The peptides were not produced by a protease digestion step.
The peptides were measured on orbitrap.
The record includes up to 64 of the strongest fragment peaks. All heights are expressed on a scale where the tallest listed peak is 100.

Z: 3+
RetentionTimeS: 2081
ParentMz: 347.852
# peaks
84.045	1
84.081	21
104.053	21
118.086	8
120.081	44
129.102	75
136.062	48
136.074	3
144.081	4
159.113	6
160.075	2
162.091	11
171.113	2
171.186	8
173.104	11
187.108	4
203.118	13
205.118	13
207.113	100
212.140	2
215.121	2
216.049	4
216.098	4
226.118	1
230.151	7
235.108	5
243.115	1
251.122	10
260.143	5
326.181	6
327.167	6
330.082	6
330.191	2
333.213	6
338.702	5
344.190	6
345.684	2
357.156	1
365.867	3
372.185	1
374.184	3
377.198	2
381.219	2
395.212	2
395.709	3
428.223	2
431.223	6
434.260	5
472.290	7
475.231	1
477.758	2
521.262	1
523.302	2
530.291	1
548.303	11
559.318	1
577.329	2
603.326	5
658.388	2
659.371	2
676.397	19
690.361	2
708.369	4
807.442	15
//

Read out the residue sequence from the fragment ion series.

Charge 3+ and m/z 347.852 put the neutral mass of the precursor at 1040.534 Da.

y-ion series, C-terminus onward, starting at 19.018 (water plus a proton):
y1 118.086: +99.068 = V
y2 205.118: +87.032 = S
y3 333.213: +128.095 = K
y4 434.260: +101.047 = T
y5 548.303: +114.043 = N
y6 676.397: +128.094 = K
y7 807.442: +131.045 = M
Subtracting the last y ion from MH+: 234.10 = a gap that may be A + Y, or F + S, or H + P (this step gives no order)

The steps fix [gap 234.10]MKNTKSV, where a mass stands for residues that they leave open.

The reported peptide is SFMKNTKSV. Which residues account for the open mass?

Gap 234.10 -> SF (234.100)
Its calculated mass is 1040.532 Da, and the precursor gives 1040.534.

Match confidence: 99%
Interpreted peaks:
207.113	a2
120.081	F immonium
104.053	M immonium
84.081	K-NH3 immonium
676.397	y6
807.442	y7
205.118	y2
548.303	y5
118.086	y1
230.151	int TK
472.290	int KNTK
333.213	y3
344.190	int KNT
326.181	int KNT-H2O
431.223	int NTKS
338.702	y6++
235.108	b2
434.260	y4
260.143	int MK
216.098	int NT
187.108	y2-H2O
374.184	int MKN
395.709	y7-NH3++
659.371	y6-NH3
212.140	int TK-H2O
477.758	y8++
330.191	y6-NH3++
658.388	y6-H2O
475.231	int MKNT
530.291	y5-H2O